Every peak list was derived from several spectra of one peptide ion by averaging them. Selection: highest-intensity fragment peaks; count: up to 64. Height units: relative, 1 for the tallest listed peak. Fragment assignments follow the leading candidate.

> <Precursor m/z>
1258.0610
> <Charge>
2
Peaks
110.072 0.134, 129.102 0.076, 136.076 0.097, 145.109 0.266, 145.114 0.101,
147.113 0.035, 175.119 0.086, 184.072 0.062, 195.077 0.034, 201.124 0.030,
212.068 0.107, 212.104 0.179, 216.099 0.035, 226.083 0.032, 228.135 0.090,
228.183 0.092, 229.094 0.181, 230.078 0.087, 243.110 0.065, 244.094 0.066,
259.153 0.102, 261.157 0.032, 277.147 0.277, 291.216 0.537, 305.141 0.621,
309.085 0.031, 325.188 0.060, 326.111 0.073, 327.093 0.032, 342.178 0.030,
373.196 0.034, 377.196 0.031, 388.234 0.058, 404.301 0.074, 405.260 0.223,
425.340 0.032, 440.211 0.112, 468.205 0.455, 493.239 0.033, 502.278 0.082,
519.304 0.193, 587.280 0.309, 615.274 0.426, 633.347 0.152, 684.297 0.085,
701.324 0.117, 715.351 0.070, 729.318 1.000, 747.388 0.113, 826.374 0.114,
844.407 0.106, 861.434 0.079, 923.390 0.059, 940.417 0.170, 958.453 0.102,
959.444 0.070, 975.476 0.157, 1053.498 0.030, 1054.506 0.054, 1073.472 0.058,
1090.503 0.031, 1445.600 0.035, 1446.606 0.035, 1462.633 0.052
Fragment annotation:
291.216,y1 +K(itraq4)
405.260,y2 +N
519.304,y3 +N
633.347,y4 +N
747.388,y5 +N
861.434,y6 +N
975.476,y7 +N
1090.503,y8 +D
1462.633,y11 +NEE
305.141,b1 +(itraq4)-C(cam)
468.205,b2 +Y
615.274,b3 +F
729.318,b4 +N
826.374,b5 +P
940.417,b6 +N
1053.498,b7 +I
388.234,y2-NH3
502.278,y3-NH3
844.407,y6-NH3
958.453,y7-NH3
1073.472,y8-NH3
1445.600,y11-NH3
923.390,b6-NH3
277.147,a1
440.211,a2
587.280,a3
701.324,a4
212.104,int. NP
216.099,int. NE-CO
226.083,int. NE-H2O
228.135,int. NI
229.094,int. NN
230.078,int. DN
244.094,int. NE
325.188,int. PNI
342.178,int. NIN
136.076,immonium Y
145.109,cleaved tag
959.444,y7-NH3 M+1
1446.606,y11-NH3 M+1
Proposed sequence: (itraq4)-C(cam)YFNPNINEEDNNNNNNK(itraq4)
Conf.: 99%
Alternatives: -
Modifications: an iTRAQ 4-plex tag on the N-terminus, carbamidomethylation on C1 and an iTRAQ 4-plex tag on K18 | Formula: C98[13C]6H155N31[15N]2O38S | Calculated mass: 2514.1073 Da | Intensity explained: 82% | Bond coverage: 15 of 17

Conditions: Origin (species): Plasmodium falciparum. Fragmentation = HCD.